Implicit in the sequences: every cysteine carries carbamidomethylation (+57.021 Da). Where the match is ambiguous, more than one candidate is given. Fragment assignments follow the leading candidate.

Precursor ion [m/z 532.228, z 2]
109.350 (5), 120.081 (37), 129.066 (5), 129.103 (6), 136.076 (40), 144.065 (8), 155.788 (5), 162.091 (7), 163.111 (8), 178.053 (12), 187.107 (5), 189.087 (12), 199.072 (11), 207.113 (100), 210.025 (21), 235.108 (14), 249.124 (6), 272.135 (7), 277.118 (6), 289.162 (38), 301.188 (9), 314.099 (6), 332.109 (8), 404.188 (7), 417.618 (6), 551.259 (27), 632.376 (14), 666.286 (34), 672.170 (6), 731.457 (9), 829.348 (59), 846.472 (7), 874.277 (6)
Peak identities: 207.113: a2; 829.348: y6; 136.076: Imm-Y; 289.162: y2; 120.081: Imm-F; 666.286: y5; 551.259: y4; 235.108: b2; 404.188: y3; 272.135: y2-NH3
Hits:
  SFYDFDNR: confident
Mods: none; Elemental formula: C48H62N12O16; Theoretical neutral mass: 1062.4407 Da; Share of listed intensity explained: 66%; Bonds covered: 5 of 7; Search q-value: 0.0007; Precursor neutral mass: 1062.441 Da; Stretches of unproven order: S1-F2, N7-R8
Probably mixed in: DTDVAFIGPK [z=2] - 301.188: y3; 332.109: b3; 632.376: y6; 846.472: y8

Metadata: Digestion was done with trypsin. For these measurements the instrument was Q Exactive and fragmentation was done by HCD.